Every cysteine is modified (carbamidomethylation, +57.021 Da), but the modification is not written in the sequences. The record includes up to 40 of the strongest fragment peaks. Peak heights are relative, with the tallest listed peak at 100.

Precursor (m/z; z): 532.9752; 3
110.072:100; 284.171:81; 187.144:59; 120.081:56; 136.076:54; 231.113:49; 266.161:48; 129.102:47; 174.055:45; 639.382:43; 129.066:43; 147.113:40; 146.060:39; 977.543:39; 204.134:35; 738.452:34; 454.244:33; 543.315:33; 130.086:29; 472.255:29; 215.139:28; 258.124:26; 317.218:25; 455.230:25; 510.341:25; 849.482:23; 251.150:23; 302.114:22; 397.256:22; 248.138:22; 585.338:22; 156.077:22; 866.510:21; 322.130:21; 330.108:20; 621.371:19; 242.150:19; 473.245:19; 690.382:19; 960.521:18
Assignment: QFLTLQQVELLHK - 99%
Formula: C74H121N19O20 | Calculated monoisotopic mass: 1595.9035 Da | Precursor error: +0.2 ppm | Matched intensity: 62% | Bond coverage: 7 of 12 | Observed mass: 1595.904 Da
Explained peaks:
110.072 → H immonium
284.171 → y_2
187.144 → int LT-28
120.081 → F immonium
266.161 → y_2-18
129.102 → y_1-18
639.382 → y_5
147.113 → y_1
977.543 → y_8-17
738.452 → y_6
130.086 → y_1-17
472.255 → b_4-18
215.139 → int LT
258.124 → b_2-18
510.341 → y_4
849.482 → y_7-17
251.150 → int LH
397.256 → y_3
248.138 → a_2
585.338 → b_5-18
866.510 → y_7
621.371 → y_5-18
242.150 → int LQ

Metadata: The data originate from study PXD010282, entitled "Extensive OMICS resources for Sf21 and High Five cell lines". Organisms in this study: Spodoptera frugiperda and Trichoplusia ni. Sample details: strain: Sf21; material: cells; extract: tryptic peptides, high pH reversed-phase prefractionated; method: MaxQuant Andromeda peak list, HCD FTMS. Cleaved with trypsin. Processing: isotope clusters collapsed and converted to charge 1; other peaks left as measured.